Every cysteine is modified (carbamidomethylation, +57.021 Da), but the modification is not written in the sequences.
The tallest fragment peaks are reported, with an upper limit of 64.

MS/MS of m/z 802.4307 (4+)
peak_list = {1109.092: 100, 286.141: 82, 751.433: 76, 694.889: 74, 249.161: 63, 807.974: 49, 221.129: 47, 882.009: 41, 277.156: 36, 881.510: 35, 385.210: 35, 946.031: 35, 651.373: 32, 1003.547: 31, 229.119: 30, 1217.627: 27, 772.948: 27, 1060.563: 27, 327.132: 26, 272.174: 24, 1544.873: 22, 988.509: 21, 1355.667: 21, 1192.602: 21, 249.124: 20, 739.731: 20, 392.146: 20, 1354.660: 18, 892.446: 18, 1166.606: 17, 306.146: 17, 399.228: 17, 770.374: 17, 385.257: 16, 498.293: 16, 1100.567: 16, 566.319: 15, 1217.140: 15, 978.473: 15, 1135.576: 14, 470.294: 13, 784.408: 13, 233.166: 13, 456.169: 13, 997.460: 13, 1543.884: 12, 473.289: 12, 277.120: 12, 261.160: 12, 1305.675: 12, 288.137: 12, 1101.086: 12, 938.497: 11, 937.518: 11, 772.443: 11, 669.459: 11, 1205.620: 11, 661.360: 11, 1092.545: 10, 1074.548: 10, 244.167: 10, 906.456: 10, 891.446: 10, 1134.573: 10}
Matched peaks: 385.257 -> y(3) +PIR, 669.459 -> y(5) +KR, 473.289 -> y(7)^2 +FE, 566.319 -> y(9)^2 +GE, 651.373 -> y(11)^2 +GL, 694.889 -> y(12)^2 +S, 751.433 -> y(13)^2 +L, 807.974 -> y(14)^2 +L, 881.510 -> y(15)^2 +F, 946.031 -> y(16)^2 +E, 1003.547 -> y(17)^2 +D, 1060.563 -> y(18)^2 +N, 1109.092 -> y(19)^2 +P, 739.731 -> y(19)^3, 1166.606 -> y(20)^2 +D, 1217.140 -> y(21)^2 +T, 286.141 -> b(3) +GVE, 385.210 -> b(4) +V, 498.293 -> b(5) +L, 661.360 -> b(6) +Y, 937.518 -> y(16)-17^2, 229.119 -> internal-VE, 233.166 -> internal-FL-28, 249.124 -> internal-EF-28, 249.161 -> internal-LY-28, 261.160 -> internal-FL, 277.120 -> internal-EF, 277.156 -> internal-LY, 327.132 -> internal-DPN, 392.146 -> internal-DEF, 882.009 -> y(15)^2 13C
Likeliest peptide: GVEVLYLTDPNDEFLLSGLGEFEKRPIR (0.99)
Calculated monoisotopic mass: 3205.6659 Da
Mass error: +8.7 ppm
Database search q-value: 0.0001
Protein match: Chaperone protein HtpG (HtpG, Q1PZN3)
Position in protein: 445-472
Protein's organism: Kuenenia stuttgartiensis
Order not fixed by the main ion series: G1-E3, G18-L19, G20-E21, F22-E23, K24-R25, P26-R28

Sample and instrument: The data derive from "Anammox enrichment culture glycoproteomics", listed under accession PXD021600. Organisms in this study: Candidatus Kuenenia stuttgartensis and Candidatus Brocadia sapporoensis. Experimental condition: material: enrichment culture biomass. The peptides come from proteins digested with trypsin. Which instrument and fragmentation? Q Exactive and HCD.